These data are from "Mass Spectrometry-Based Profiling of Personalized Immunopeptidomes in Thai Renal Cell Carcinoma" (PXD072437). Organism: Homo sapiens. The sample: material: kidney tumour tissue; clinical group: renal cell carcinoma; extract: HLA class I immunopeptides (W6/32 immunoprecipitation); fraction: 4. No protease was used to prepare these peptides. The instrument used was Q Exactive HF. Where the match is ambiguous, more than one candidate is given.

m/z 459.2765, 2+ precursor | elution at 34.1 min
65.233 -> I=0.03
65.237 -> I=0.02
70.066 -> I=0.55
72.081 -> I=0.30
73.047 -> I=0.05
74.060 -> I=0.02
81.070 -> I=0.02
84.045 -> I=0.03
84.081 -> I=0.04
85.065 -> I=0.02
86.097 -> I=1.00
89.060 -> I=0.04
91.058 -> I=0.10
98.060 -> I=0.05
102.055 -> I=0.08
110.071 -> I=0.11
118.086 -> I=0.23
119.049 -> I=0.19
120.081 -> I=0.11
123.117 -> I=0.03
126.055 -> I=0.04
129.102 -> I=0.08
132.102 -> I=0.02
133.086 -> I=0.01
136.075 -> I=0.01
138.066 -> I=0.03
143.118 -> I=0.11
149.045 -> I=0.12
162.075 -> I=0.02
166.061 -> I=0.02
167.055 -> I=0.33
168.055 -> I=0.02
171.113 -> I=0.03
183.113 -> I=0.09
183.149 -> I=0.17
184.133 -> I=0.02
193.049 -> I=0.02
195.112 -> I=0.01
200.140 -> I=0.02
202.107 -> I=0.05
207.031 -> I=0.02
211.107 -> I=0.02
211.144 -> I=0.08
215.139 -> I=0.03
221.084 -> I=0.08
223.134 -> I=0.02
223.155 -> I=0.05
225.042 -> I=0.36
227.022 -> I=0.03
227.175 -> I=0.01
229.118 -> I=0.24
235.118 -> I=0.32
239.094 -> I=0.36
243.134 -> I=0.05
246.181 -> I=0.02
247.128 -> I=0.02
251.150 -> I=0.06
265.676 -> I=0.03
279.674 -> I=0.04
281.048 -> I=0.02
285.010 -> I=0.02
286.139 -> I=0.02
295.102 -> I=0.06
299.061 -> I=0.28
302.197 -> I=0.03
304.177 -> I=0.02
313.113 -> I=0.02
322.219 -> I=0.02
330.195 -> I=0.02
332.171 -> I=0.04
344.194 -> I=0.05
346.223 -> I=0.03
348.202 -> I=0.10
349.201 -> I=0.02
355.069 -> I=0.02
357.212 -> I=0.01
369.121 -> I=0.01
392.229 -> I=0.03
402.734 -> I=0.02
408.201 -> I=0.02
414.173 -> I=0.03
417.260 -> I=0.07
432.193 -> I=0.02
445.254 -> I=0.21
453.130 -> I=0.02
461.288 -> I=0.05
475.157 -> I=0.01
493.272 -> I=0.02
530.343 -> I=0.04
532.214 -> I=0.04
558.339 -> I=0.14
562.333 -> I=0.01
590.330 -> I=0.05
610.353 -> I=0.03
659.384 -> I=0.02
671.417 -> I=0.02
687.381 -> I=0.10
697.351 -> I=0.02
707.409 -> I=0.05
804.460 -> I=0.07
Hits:
#1 LPPHILEV (near certain, 99%)
Modifications: none; Elemental formula: C44H72N10O11; Calculated mass: 916.5382 Da; Share of listed intensity explained: 56%; Backbone bonds with an ion: 7 of 7; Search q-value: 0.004; Source protein: Probable ATP-dependent RNA helicase DDX23 (DDX23, Q9BUQ8); Position in protein: 398-405; Species: Homo sapiens
Peak assignments:
  70.066 immonium P
  72.081 immonium V
  84.045 immonium E-H2O
  86.097 immonium L/I
  102.055 immonium E
  110.071 immonium H
  118.086 y1
  183.149 a2
  195.112 int(PP)
  211.144 b2
  215.139 int(LE-CO)
  223.134 b4++
  223.155 int(HI-CO)
  227.175 int(IL)
  229.118 y2-H2O
  235.118 int(PH)
  243.134 int(LE)
  247.128 y2
  251.150 int(HI)
  279.674 b5++
  332.171 int(PPH)
  348.202 int(PHI)
  402.734 y7++
  417.260 a4
  445.254 b4
  461.288 int(PHIL)
  493.272 int(HILE)
  530.343 a5
  558.339 b5
  590.330 int(PHILE)
  610.353 y5
  671.417 b6
  687.381 int(PPHILE)
  707.409 y6
  804.460 y7